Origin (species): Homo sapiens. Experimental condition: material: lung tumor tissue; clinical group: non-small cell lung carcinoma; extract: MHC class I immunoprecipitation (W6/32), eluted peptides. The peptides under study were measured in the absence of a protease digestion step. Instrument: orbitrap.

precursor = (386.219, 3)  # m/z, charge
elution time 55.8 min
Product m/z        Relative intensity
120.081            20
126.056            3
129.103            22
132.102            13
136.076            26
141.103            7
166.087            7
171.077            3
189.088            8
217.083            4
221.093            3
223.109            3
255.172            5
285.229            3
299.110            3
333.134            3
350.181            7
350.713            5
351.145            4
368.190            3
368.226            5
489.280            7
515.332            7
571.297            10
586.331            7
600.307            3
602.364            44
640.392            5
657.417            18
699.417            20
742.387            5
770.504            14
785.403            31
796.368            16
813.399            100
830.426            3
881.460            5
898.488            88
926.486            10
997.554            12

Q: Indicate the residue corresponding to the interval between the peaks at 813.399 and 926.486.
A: Subtraction gives 113.087, which matches the residue mass of leucine or isoleucine (L/I) (113.084).

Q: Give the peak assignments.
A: 132.102 [y1 +L] | 571.297 [b4] | 350.181 [b5(2+) +Q] | 813.399 [b6 +N] | 926.486 [b7 +I] | 796.368 [b6-NH3] | 785.403 [a6] | 898.488 [a7]

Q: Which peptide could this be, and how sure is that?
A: REERQNIVL
Certainty: 0.99

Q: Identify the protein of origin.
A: Vacuole membrane protein 1 (VMP1, Q96GC9), residues 38 to 46.

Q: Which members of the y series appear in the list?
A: y1.